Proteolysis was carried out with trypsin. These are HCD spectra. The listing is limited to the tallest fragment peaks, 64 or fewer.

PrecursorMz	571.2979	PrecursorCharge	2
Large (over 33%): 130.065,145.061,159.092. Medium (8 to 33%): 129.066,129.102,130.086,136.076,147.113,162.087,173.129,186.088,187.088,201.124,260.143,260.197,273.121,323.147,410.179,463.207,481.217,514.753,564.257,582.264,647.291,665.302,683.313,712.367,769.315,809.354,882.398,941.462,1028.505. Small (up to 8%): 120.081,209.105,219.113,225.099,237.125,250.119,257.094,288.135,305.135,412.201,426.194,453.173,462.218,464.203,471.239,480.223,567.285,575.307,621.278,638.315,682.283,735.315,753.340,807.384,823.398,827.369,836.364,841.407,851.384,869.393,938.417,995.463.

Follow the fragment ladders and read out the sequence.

Neutral mass 1140.581 Da (precursor m/z 571.2979, 2+).

y ladder (C-terminus first), start = water + proton (19.018):
y1 147.113: +128.095 = K
y2 260.197: +113.084 = L/I
y? 575.307: +315.110 = possibly E + W
y? 712.367: +137.060 = H
y? 941.462: +229.095 = possibly Q + T
y? 1028.505: +87.043 = S
Step from the final y ion to the whole peptide (MH+): 113.08 = L/I

b series read N-terminus first; origin at a proton (1.007):
b2 201.124: +200.117 = possibly L/I + S, or T + V
b? 567.285: +366.161 = a gap (residues unknown)
b? 638.315: +71.030 = A
b? 882.398: +244.083 = possibly D + E, or M(+15.99) + P
b? 995.463: +113.065 = L/I
End of the b ladder to MH+ - H2O: 128.11 = K

So far the sequence reads LS<gap 229.095>HA<gap 244.083>LK, with masses in place of the unread parts. Each L may be isoleucine.

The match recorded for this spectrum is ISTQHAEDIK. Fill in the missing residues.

TQ accounts for the 229.095 gap (calc. 229.106).
ED accounts for the 244.083 gap (calc. 244.070).
The peptide's calculated mass is 1140.578 Da.

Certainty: 99%
Identified fragments: 147.113 -> y1, 260.197 -> y2, 575.307 -> y5, 712.367 -> y6, 941.462 -> y8, 471.239 -> y8^2, 1028.505 -> y9, 514.753 -> y9^2, 201.124 -> b2, 567.285 -> b5, 638.315 -> b6, 882.398 -> b8, 995.463 -> b9, 129.102 -> y1-H2O, 130.086 -> y1-NH3, 823.398 -> y7-NH3, 412.201 -> y7-NH3^2, 173.129 -> a2, 453.173 -> internal HAED